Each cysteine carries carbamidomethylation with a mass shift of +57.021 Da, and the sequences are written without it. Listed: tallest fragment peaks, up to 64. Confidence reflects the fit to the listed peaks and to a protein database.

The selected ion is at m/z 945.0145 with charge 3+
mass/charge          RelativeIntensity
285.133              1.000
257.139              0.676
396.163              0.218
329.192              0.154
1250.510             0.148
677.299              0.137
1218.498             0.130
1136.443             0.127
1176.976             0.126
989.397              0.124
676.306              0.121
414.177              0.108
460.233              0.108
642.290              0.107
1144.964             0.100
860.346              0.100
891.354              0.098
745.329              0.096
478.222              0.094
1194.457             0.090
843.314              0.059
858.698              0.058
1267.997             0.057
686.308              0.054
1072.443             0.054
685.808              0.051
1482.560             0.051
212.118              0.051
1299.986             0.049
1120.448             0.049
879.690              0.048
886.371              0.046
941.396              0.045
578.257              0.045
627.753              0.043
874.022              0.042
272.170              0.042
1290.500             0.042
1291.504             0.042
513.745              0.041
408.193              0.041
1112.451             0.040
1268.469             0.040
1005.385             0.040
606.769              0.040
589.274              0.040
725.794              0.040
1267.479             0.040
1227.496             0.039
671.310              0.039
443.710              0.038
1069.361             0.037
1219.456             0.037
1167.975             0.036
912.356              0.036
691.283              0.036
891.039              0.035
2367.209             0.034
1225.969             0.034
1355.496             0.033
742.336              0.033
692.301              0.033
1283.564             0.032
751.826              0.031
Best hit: HFESTGRAS(+79.97)AEGASMM(+15.99)EDS(+79.97)SEMGPR
Est. probability: 0.55
Competing matches: HFESTGRAS(+79.97)AEGASM(+15.99)MEDS(+79.97)SEMGPR 0.35
Neutral mass: 2832.022 Da
Assignments, taking the likeliest candidate: y2 +PR at 272.170 | y3 +G at 329.192 | y4 +M at 460.233 | y5 +E at 589.274 | y6 +S at 676.306 | b2 +HF at 285.133 | b3 +E at 414.177 | b7(2+) at 408.193 | b8(2+) +A at 443.710 | b13(2+) at 691.283 | y7-98 at 745.329 | y8-98 at 860.346 | y9-98 at 989.397 | y9-18 at 1069.361 | y10-98 at 1136.443 | y11-98 at 1267.479 | y14-98 at 1482.560 | y23-98(2+) at 1225.969 | b3-18 at 396.163 | b9-98(2+) at 478.222 | b10-98(2+) at 513.745 | b11-98(2+) at 578.257 | b12-98(2+) at 606.769 | b13-98 at 1283.564 | b13-98(2+) at 642.290 | b14-98(2+) at 685.808 | b14-18(2+) at 725.794 | a2 at 257.139 | prec-98(3+) at 912.356 | b14-98(2+)+i at 686.308 | y11-98+i at 1268.469

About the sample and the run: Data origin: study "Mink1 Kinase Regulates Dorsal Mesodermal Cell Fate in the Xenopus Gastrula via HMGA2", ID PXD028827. The sample under study is from Xenopus tropicalis. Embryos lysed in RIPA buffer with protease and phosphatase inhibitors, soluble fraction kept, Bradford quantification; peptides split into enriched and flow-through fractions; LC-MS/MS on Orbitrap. The sample: material: whole embryo lysate, soluble fraction; genotype: wild type; treatment: uninjected control; time: stage 12. Run on LTQ Orbitrap Elite.